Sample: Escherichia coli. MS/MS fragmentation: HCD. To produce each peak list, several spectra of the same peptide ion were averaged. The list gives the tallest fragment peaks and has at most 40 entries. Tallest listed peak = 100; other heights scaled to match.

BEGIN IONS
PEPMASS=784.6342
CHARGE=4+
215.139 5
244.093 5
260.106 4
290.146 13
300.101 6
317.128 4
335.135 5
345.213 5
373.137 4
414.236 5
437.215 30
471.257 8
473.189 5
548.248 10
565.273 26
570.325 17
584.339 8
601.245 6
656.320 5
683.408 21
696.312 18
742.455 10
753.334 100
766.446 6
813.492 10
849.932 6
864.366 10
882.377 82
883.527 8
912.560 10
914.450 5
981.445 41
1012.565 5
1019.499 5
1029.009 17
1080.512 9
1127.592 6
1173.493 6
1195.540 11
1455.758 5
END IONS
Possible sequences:
* VGKEGVITVEDGTGLQDELDVVEGMQFDR (0.99)
Modified residues: none
Chemical formula: C133H215N35O50S
Calculated monoisotopic mass: 3134.5078 Da
Share of listed intensity explained: 84%
Cleavages seen: 19 of 28
From protein: Chaperonin GroEL (groEL, P0A6F5)
Organism: Escherichia coli
Order not fixed by the main ion series: V1-E4, T8-V9, G12-L15, Q16-D17, D28-R29
Peak assignments:
- IT internal, 215.139
- QD internal, 244.093
- MQ internal, 260.106
- y2, 290.146
- GMQ internal, 317.128
- QDE internal, 373.137
- b4, 414.236
- y3, 437.215
- b5, 471.257
- DELD internal, 473.189
- y4-NH3, 548.248
- y4, 565.273
- b6, 570.325
- b7, 683.408
- y5, 696.312
- y6, 753.334
- b8-H2O, 766.446
- b17++, 849.932
- y7-H2O, 864.366
- y7, 882.377
- b9, 883.527
- b18++, 914.450
- y8, 981.445
- b10, 1012.565
- b20-H2O++, 1019.499
- y9, 1080.512
- b11, 1127.592
- y10, 1195.540
- b15, 1455.758